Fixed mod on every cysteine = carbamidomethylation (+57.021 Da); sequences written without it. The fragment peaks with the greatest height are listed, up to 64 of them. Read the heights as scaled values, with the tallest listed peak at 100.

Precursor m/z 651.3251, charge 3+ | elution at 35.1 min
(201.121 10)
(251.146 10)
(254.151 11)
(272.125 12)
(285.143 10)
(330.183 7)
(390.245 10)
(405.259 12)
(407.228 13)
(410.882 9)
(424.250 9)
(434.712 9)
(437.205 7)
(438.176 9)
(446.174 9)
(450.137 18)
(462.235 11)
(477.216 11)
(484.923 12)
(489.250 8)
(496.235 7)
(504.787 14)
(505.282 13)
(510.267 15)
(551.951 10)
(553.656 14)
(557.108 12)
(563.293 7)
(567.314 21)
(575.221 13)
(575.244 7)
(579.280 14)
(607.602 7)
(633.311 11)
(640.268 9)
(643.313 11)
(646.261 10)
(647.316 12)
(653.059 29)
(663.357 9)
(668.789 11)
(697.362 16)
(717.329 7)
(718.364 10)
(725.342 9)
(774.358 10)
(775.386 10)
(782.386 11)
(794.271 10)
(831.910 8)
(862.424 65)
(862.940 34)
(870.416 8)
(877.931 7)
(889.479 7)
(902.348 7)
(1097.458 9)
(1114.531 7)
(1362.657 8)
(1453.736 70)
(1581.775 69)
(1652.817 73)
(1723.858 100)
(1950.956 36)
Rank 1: EVAAECERPVMLYSIGK
Conf.: more likely than not, 80%
Next best: none
Assignments:
(201.121 10) "a2"
(251.146 10) "n/a"
(254.151 11) "n/a"
(272.125 12) "AAE internal"
(285.143 10) "n/a"
(330.183 7) "n/a"
(390.245 10) "n/a"
(405.259 12) "n/a"
(407.228 13) "n/a"
(410.882 9) "n/a"
(424.250 9) "n/a"
(434.712 9) "n/a"
(437.205 7) "n/a"
(438.176 9) "n/a"
(446.174 9) "n/a"
(450.137 18) "n/a"
(462.235 11) "n/a"
(477.216 11) "n/a"
(484.923 12) "n/a"
(489.250 8) "n/a"
(496.235 7) "n/a"
(504.787 14) "n/a"
(505.282 13) "n/a"
(510.267 15) "n/a"
(551.951 10) "n/a"
(553.656 14) "n/a"
(557.108 12) "n/a"
(563.293 7) "n/a"
(567.314 21) "y5"
(575.221 13) "ECER internal"
(575.244 7) "n/a"
(579.280 14) "n/a"
(607.602 7) "n/a"
(633.311 11) "n/a"
(640.268 9) "n/a"
(643.313 11) "n/a"
(646.261 10) "n/a"
(647.316 12) "n/a"
(653.059 29) "n/a"
(663.357 9) "n/a"
(668.789 11) "n/a"
(697.362 16) "n/a"
(717.329 7) "n/a"
(718.364 10) "y12-NH3(2+)"
(725.342 9) "n/a"
(774.358 10) "n/a"
(775.386 10) "n/a"
(782.386 11) "y13-H2O(2+)"
(794.271 10) "n/a"
(831.910 8) "n/a"
(862.424 65) "y15(2+)"
(862.940 34) "n/a"
(870.416 8) "n/a"
(877.931 7) "n/a"
(889.479 7) "n/a"
(902.348 7) "n/a"
(1097.458 9) "n/a"
(1114.531 7) "n/a"
(1362.657 8) "n/a"
(1453.736 70) "n/a"
(1581.775 69) "y13"
(1652.817 73) "y14"
(1723.858 100) "y15"
(1950.956 36) "n/a"

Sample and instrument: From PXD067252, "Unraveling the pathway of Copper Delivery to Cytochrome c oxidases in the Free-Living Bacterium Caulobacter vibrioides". Taxon: Caulobacter vibrioides NA1000. Sample conditions: strain: NA1000; material: whole cells. The sample was digested using trypsin. Acquisition was done on timsTOF Pro.